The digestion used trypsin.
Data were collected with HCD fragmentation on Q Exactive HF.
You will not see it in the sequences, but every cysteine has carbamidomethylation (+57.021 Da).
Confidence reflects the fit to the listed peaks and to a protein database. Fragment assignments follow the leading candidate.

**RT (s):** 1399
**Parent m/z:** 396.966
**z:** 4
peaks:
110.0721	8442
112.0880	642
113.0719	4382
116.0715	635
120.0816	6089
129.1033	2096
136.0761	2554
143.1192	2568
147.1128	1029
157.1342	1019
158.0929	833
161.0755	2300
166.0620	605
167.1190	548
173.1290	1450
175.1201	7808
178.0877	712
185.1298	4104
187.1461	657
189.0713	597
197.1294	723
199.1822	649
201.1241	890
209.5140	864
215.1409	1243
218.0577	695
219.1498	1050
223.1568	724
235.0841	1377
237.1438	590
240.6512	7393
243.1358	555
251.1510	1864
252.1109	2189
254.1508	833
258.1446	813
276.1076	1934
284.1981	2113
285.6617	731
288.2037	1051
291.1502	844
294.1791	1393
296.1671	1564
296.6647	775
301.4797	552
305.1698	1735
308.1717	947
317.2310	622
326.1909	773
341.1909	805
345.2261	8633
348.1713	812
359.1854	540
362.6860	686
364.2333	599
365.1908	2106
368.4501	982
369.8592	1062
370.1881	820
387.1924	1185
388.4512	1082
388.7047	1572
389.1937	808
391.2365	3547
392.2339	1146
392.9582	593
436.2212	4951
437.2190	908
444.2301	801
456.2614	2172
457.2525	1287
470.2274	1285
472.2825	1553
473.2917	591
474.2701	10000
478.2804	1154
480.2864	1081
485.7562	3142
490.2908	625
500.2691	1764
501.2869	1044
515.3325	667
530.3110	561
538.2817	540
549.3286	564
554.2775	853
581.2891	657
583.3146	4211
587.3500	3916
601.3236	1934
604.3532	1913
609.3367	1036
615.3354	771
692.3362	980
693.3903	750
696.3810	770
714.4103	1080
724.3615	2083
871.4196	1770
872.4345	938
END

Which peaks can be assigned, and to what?
175.1201 = y1; 317.2310 = y2; 480.2864 = y3; 240.6512 = y3++; 609.3367 = y4; 305.1698 = y4++; 724.3615 = y5; 362.6860 = y5++; 871.4196 = y6; 436.2212 = y6++; 291.1502 = y6+++; 485.7562 = y7++; 554.2775 = y8++; 369.8592 = y8+++; 368.4501 = y11++++; 252.1109 = b2; 365.1908 = b3; 478.2804 = b4; 615.3354 = b5; 308.1717 = b5++; 714.4103 = b6; 158.0929 = y1-NH3; 296.1671 = y4-H2O++; 235.0841 = b2-NH3; 348.1713 = b3-NH3; 364.2333 = HLL internal; 110.0721 = H immonium; 112.0880 = R-NH3 immonium; 120.0816 = F immonium; 136.0761 = Y immonium

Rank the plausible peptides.
  NHLLHVFDEYK[Methyl]R, probability 90%